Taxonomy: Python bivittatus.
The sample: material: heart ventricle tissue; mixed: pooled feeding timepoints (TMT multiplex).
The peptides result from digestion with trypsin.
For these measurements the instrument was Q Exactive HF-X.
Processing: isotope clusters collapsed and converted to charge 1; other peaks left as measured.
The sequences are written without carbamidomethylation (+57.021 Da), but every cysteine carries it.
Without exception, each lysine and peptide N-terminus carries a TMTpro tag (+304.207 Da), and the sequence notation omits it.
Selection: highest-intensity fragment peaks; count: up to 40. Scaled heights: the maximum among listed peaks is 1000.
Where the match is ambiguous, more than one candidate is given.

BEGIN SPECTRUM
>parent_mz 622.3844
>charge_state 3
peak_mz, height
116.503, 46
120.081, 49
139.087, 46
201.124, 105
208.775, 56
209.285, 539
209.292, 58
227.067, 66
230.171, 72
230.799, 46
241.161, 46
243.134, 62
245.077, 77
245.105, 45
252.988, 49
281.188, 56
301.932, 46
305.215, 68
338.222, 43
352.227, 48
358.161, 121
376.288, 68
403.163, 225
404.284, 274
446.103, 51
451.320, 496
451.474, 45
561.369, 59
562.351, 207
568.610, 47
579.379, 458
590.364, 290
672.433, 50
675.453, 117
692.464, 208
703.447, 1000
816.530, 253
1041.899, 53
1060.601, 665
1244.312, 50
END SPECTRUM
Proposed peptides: {"VWLIEDILQK": "99%"}
Modifications: only the fixed ones
Bonds covered: 8 of 9
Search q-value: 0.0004
Neutral mass: 1864.131 Da
Order not fixed by the main ion series: E5-D6
Ions assigned: 451.320 is y1, 579.379 is y2, 692.464 is y3, 404.284 is b1, 590.364 is b2, 703.447 is b3, 816.530 is b4, 1060.601 is b6, 561.369 is y2-H2O, 562.351 is y2-NH3, 338.222 is y3-NH3++, 376.288 is a1, 675.453 is a3, 227.067 is internal ED-H2O, 243.134 is internal IE, 245.077 is internal ED, 358.161 is internal IED, 305.215 is cleaved tag